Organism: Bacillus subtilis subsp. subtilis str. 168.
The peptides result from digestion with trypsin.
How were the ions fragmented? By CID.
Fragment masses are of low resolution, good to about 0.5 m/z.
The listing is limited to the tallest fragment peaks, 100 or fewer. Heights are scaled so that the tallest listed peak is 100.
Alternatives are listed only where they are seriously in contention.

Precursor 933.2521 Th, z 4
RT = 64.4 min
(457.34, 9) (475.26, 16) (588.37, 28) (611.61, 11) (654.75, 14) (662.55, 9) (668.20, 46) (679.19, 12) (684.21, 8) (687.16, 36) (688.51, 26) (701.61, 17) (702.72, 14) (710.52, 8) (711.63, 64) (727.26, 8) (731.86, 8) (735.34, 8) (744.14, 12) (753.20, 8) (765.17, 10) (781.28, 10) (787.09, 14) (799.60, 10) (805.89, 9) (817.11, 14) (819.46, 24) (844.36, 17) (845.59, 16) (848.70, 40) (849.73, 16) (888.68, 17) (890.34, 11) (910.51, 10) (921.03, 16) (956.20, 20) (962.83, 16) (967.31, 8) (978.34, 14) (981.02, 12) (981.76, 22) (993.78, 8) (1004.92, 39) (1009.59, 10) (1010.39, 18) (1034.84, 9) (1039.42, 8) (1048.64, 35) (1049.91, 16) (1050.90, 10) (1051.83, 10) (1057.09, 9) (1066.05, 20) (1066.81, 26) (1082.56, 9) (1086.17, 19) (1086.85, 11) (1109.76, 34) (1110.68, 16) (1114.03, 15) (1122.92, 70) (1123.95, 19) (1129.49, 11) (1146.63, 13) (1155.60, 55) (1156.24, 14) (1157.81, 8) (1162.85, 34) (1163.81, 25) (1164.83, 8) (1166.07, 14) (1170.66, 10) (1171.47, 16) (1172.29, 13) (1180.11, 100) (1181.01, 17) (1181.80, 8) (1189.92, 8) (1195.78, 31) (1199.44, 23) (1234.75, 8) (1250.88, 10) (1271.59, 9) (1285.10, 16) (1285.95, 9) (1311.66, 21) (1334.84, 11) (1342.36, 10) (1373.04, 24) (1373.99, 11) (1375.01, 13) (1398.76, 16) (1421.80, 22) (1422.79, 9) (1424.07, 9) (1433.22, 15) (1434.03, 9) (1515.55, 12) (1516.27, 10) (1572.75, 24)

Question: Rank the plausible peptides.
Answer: LEELGVHAIM(ox)PGASPIGSGQGILNPLNLSFIIEQAK - 98%

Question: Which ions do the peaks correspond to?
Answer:
475.26  y(4)
588.37  y(5)
701.61  y(6)
848.70  y(7)
1048.64  y(9)
1162.85  y(10)
1373.04  y(12)
687.16  y(12)++
978.34  y(18)++
1155.60  y(22)++
1311.66  y(26)++
962.83  b(9)
1109.76  b(10)
1334.84  b(13)
668.20  b(13)++
1421.80  b(14)
711.63  b(14)++
888.68  b(18)++
1009.59  b(21)++
1122.92  b(23)++
1285.10  b(26)++
1515.55  b(30)++
735.34  y(13)-H2O++
1110.68  b(10) iso1
1163.81  y(10) iso1
1373.99  y(12) iso1
1422.79  b(14) iso1

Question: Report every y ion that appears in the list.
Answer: y4, y5, y6, y7, y9, y10, y12, y18, y22 and y26.

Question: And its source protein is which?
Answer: Thiazole synthase (thiG, O31618), residues 143 to 178.